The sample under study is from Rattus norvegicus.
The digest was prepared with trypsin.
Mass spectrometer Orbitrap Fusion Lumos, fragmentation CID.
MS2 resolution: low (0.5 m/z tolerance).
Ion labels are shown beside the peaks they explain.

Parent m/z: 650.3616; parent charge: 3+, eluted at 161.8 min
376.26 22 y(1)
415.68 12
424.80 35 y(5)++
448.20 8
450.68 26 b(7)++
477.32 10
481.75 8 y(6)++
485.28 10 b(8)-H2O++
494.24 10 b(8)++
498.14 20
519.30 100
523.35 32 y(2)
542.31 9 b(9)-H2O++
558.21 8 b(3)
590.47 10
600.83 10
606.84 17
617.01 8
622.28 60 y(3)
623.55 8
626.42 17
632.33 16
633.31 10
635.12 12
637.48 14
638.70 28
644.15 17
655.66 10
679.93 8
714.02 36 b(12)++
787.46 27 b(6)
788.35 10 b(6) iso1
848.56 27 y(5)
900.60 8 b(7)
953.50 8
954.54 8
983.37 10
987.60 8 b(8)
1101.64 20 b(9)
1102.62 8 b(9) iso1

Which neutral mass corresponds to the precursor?
With 1.00728 as the proton mass, (m/z − 1.00728) × 3 = 1948.063 Da.

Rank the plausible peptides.
[TMT6plex]-NDVTGALSNPEVFK[TMT6plex]
Probability: 99%
Next best: none close

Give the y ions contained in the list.
y1, y2, y3, y5 and y6.

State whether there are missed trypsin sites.
Missed sites: 0.